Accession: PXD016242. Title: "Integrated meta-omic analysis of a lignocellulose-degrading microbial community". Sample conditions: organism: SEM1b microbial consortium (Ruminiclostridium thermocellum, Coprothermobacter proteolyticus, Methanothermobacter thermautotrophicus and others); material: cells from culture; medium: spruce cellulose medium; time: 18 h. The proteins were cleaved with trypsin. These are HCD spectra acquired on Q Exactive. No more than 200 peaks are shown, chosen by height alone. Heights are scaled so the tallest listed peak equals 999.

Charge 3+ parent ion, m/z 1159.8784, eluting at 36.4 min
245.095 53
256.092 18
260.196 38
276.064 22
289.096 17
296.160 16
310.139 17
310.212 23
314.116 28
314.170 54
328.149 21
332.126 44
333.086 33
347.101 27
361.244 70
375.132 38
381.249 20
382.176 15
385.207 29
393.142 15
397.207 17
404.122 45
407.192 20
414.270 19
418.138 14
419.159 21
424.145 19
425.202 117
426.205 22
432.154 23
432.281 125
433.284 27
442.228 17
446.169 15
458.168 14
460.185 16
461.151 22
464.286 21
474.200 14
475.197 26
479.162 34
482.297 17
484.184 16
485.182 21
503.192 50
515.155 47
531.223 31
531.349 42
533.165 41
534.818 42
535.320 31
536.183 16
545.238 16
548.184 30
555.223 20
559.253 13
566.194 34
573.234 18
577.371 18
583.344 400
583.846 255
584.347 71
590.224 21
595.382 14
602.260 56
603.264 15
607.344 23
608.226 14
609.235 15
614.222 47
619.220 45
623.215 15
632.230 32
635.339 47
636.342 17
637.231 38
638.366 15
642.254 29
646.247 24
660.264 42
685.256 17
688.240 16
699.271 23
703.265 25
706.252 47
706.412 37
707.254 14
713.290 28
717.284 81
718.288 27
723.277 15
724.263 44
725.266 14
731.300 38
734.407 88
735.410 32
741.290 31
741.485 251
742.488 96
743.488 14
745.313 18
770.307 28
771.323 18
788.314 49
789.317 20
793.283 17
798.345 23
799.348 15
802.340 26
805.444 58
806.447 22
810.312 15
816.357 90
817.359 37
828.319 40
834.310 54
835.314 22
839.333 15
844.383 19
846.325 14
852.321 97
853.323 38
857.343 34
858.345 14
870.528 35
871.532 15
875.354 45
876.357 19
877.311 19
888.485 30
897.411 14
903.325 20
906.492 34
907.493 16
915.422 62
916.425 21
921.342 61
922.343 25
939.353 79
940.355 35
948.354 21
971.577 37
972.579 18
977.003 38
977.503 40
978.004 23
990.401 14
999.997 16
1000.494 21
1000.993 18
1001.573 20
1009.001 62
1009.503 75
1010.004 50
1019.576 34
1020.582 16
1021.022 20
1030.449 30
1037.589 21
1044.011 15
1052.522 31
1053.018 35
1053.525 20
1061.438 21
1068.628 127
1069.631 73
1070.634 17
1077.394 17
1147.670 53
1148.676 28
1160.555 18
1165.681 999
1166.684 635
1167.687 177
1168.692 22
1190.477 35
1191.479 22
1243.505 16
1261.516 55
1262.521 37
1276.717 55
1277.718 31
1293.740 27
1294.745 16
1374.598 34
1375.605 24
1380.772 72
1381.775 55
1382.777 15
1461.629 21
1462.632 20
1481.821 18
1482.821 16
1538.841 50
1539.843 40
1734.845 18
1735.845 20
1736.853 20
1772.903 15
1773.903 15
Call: AIEAGC[Carbamidomethyl]DVVDC[Carbamidomethyl]AISPM[Oxidation]SM[Oxidation]GTSQPPTEPLVATLK
Certainty: 0.99
Theoretical neutral mass: 3476.6183 Da; Cleavages seen: 26 of 32; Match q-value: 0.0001; Species: Acetivibrio thermocellus; Neutral mass: 3476.613 Da
Fragment matches: {"245.095": "internal PM[Oxidation]", "260.196": "y2+", "276.064": "internal C[Carbamidomethyl]D", "289.096": "internal AGC[Carbamidomethyl]", "296.160": "b3-H2O+", "310.139": "internal PTE-H2O", "310.212": "internal PLV", "314.116": "internal SPM[Oxidation]-H2O", "314.170": "b3+", "328.149": "internal PTE", "332.126": "internal SPM[Oxidation]", "333.086": "internal GC[Carbamidomethyl]D", "347.101": "internal DC[Carbamidomethyl]A", "361.244": "y3+", "375.132": "internal C[Carbamidomethyl]DV", "381.249": "internal PLVA", "385.207": "b4+", "393.142": "internal SM[Oxidation]GT", "404.122": "internal AGC[Carbamidomethyl]D", "414.270": "y4-H2O+", "418.138": "internal EAGC[Carbamidomethyl]", "419.159": "internal SPM[Oxidation]S", "425.202": "internal PPTE", "426.205": "internal PPTE iso1", "432.154": "internal GC[Carbamidomethyl]DV", "432.281": "y4+", "433.284": "y4+ iso1", "442.228": "b5+", "446.169": "internal VDC[Carbamidomethyl]A", "460.185": "internal DC[Carbamidomethyl]AI", "474.200": "internal C[Carbamidomethyl]DVV", "479.162": "internal PM[Oxidation]SM[Oxidation]", "482.297": "internal PLVAT", "531.349": "y5+", "534.818": "y10++", "535.320": "y10++ iso1", "536.183": "internal PM[Oxidation]SM[Oxidation]G", "583.344": "y11++", "583.846": "y11++ iso1", "584.347": "y11++ iso2", "595.382": "internal PLVATL", "602.260": "b6+", "603.264": "b6+ iso1", "635.339": "internal PPTEPL", "636.342": "internal PPTEPL iso1", "637.231": "internal PM[Oxidation]SM[Oxidation]GT", "638.366": "y12-H2O++", "699.271": "b7-H2O+", "717.284": "b7+", "718.288": "b7+ iso1", "741.485": "y7+", "742.488": "y7+ iso1", "743.488": "y7+ iso2", "798.345": "b8-H2O+", "799.348": "b8-H2O+ iso1", "816.357": "b8+", "817.359": "b8+ iso1", "870.528": "y8+", "871.532": "y8+ iso1", "897.411": "b9-H2O+", "915.422": "b9+", "916.425": "b9+ iso1", "971.577": "y9+", "972.579": "y9+ iso1", "977.003": "y19-CH4SO++", "977.503": "y19-CH4SO++ iso1", "978.004": "y19-CH4SO++ iso2", "999.997": "y19-H2O++", "1000.494": "y19-H2O++ iso1", "1000.993": "y19-H2O++ iso2", "1009.001": "y19++", "1009.503": "y19++ iso1", "1010.004": "y19++ iso2", "1030.449": "b10+", "1044.011": "y20-NH3++", "1052.522": "y20++", "1053.018": "y20++ iso1", "1053.525": "y20++ iso2", "1068.628": "y10+", "1069.631": "y10+ iso1", "1070.634": "y10+ iso2", "1147.670": "y11-H2O+", "1148.676": "y11-H2O+ iso1", "1165.681": "y11+", "1166.684": "y11+ iso1", "1167.687": "y11+ iso2", "1168.692": "y11+ iso3", "1190.477": "b11+", "1191.479": "b11+ iso1", "1243.505": "b12-H2O+", "1261.516": "b12+", "1262.521": "b12+ iso1", "1276.717": "y12-NH3+", "1277.718": "y12-NH3+ iso1", "1293.740": "y12+", "1294.745": "y12+ iso1", "1374.598": "b13+", "1375.605": "b13+ iso1", "1380.772": "y13+", "1381.775": "y13+ iso1", "1382.777": "y13+ iso2", "1461.629": "b14+", "1462.632": "b14+ iso1", "1481.821": "y14+", "1482.821": "y14+ iso1", "1538.841": "y15+", "1539.843": "y15+ iso1", "1772.903": "y17+", "1773.903": "y17+ iso1"}